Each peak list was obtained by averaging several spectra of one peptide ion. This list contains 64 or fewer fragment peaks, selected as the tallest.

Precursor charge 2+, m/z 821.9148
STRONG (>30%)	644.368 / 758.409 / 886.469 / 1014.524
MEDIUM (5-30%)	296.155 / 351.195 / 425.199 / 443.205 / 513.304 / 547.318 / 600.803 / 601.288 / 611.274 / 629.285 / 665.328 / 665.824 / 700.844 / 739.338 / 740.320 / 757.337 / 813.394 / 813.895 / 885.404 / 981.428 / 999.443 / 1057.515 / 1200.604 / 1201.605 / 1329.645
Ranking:
* ELAEWQQNPPVGFK: high
Modifications: none | Molecular formula: C76H111N19O22 | Intensity explained: 93% | Cleavages seen: 9 of 13
Fragment ions: y3 at 351.195 | y5 at 547.318 | y6 at 644.368 | y7 at 758.409 | y8 at 886.469 | y9 at 1014.524 | y10 at 1200.604 | y10++ at 600.803 | y11 at 1329.645 | y11++ at 665.328 | y12++ at 700.844 | b4 at 443.205 | b5 at 629.285 | b6 at 757.337 | b7 at 885.404 | b8 at 999.443 | b3-H2O at 296.155 | b4-H2O at 425.199 | b5-H2O at 611.274 | b6-H2O at 739.338 | b6-NH3 at 740.320 | b8-H2O at 981.428 | a5 at 601.288 | precursor-NH3++ at 813.394 | y11++ iso1 at 665.824 | precursor-NH3++ iso1 at 813.895 | y10 iso1 at 1201.605

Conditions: Sample organism: Zea mays. Fragmentation: CID.